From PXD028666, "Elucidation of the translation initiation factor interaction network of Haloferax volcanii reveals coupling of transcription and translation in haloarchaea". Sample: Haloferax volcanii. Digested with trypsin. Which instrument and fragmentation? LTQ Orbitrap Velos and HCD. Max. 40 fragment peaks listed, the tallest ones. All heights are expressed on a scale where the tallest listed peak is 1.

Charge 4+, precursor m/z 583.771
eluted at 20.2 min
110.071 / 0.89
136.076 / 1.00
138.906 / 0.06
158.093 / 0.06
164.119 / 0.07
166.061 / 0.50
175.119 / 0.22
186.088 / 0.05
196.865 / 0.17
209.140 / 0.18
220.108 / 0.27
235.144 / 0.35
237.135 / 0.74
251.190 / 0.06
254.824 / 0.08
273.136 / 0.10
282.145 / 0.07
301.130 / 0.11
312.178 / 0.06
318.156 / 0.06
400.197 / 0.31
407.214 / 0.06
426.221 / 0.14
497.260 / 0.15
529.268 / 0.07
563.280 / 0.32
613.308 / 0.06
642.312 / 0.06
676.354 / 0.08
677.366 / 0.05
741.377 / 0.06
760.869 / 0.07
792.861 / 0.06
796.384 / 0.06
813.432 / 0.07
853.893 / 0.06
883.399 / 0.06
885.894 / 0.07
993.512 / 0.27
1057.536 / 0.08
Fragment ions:
110.07 imm(H)
136.08 imm(Y)
158.09 y1-NH3
175.12 y1
186.09 int. NA
209.14 a2
237.14 b2
273.14 int. HY-CO
282.15 y4 2+
301.13 int. HY
312.18 y2
400.20 b3
407.21 y6 2+
426.22 y3
497.26 y8-CH4SO 2+
529.27 y8 2+
563.28 y4
613.31 b5
676.35 y5
741.38 b7
796.38 y6-NH3
813.43 y6
993.51 y8-CH4SO
Top hit: VHYVNAGYM[+15.9949]SHPM[+15.9949]HIHNHR (prob. 0.99)
PTMs: oxidation on M9 and oxidation on M13; Share of listed intensity explained: 71%; Bond coverage: 11 of 18; Protein match: Multicopper oxidase domain-containing protein (FQA18_08570, A0A558GBA0); Protein positions: 278-296; Protein's organism: Haloferax volcanii; Residues the ladder does not order: V1-H2, V4-N5, A6-G7, Y8-H11, P12-M13